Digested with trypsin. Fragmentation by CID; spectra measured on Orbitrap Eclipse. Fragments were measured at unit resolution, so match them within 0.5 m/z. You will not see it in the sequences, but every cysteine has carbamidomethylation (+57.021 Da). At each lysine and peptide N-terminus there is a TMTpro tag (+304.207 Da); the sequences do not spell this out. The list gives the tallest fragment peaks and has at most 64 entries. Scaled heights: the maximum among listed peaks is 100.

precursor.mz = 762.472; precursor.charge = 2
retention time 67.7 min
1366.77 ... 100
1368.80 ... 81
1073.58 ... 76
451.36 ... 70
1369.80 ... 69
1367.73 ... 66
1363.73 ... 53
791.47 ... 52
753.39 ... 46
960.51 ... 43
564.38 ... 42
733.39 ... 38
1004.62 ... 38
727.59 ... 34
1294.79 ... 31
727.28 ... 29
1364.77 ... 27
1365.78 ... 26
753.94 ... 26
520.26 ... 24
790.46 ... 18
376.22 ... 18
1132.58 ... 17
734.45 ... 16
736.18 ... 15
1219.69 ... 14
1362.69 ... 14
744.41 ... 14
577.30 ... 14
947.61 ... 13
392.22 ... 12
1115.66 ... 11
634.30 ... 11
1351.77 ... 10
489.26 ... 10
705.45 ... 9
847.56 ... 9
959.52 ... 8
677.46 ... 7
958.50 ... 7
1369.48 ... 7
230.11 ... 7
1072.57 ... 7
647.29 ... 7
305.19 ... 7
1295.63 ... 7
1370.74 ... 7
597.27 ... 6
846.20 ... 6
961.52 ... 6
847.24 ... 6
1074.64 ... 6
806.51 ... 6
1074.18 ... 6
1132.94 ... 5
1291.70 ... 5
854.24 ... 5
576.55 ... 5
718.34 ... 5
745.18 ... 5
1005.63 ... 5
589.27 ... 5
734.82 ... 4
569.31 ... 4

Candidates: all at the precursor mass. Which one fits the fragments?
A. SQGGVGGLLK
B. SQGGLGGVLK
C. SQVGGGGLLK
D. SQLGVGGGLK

Which one? A, SQGGVGGLLK. Matched ions (b and y): 16 for A, 11 for B, 14 for C and 9 for D.

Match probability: 99%
Peak labels: {"392.22": "b1", "451.36": "y1", "520.26": "b2", "564.38": "y2", "577.30": "b3", "634.30": "b4", "677.46": "y3", "733.39": "b5", "734.45": "y4", "753.39": "p-H2O²⁺", "790.46": "b6", "791.47": "y5", "847.56": "b7", "947.61": "y7", "960.51": "b8", "961.52": "b8 13C", "1004.62": "y8", "1005.63": "y8 13C", "1073.58": "b9", "1115.66": "y9-NH3", "1132.58": "y9"}